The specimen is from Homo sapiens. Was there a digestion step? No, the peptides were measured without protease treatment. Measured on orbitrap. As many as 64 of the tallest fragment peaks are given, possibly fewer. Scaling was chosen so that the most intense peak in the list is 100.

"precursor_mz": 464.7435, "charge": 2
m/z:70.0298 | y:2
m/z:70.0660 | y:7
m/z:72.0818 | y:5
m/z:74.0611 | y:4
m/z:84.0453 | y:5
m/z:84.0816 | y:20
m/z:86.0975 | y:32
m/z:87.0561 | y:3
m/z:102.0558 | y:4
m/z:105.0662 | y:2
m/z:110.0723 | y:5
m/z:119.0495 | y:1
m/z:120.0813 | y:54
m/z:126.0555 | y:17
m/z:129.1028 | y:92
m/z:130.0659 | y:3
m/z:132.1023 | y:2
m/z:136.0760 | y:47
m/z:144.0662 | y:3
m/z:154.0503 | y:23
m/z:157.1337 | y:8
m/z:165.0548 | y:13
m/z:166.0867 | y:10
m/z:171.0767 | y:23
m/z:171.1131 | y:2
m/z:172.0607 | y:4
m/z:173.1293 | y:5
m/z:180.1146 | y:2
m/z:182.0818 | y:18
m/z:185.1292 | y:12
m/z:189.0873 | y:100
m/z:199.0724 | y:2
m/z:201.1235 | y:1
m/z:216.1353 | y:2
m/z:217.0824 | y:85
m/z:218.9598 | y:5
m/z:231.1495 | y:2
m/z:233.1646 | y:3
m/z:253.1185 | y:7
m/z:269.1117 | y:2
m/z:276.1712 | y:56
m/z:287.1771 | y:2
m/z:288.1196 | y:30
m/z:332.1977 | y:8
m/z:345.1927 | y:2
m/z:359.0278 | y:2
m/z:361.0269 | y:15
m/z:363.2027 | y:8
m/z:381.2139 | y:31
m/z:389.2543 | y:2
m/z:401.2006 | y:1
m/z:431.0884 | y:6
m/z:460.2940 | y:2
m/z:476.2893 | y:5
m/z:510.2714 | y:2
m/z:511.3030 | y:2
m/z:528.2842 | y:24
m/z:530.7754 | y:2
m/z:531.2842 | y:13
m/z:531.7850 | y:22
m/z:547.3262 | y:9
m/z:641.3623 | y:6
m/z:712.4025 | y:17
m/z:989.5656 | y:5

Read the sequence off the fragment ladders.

Precursor at m/z 464.7435 and 2+, hence neutral mass 927.472 Da.

Start at 19.018 (water plus a proton) and follow the y series from the C-terminus:
y1 166.0867: +147.0689 = F
y2 253.1185: +87.0318 = S
y3 381.2139: +128.0954 = K
y4 528.2842: +147.0703 = F
y5 641.3623: +113.0781 = L/I
y6 712.4025: +71.0402 = A
MH+ minus the last y ion: 216.08 = a gap (could be C + L/I, or D + T, or E + S, in either order)

Take a proton (1.007) as the start and read the b series from the N-terminus:
b2 217.0824: +216.0751 = a gap (could be C + L/I, or D + T, or E + S, in either order)
b3 288.1196: +71.0372 = A
b4 401.2006: +113.0810 = L/I

Result: (216.0751 Da)ALFKSF, incomplete where a mass is shown. L = Leu or Ile.

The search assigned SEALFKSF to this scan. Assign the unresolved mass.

216.0751 = SE (calculated 216.075)
Whole peptide: calculated 927.470 Da, measured 927.472.

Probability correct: 0.99
Labelled peaks: y1 (166.0867), y2 (253.1185), y3 (381.2139), y4 (528.2842), y5 (641.3623), y6 (712.4025), b2 (217.0824), b3 (288.1196), b4 (401.2006), y3-H2O (363.2027), y4-H2O (510.2714), b2-H2O (199.0724), a2 (189.0873), int. AL-CO (157.1337), int. AL (185.1292), int. KS (216.1353), int. FK (276.1712), int. ALF (332.1977), int. LFK (389.2543), int. ALFK (460.2940), int. LFKS (476.2893), immonium E-H2O (84.0453), immonium K-NH3 (84.0816), immonium L/I (86.0975), immonium E (102.0558), immonium F (120.0813)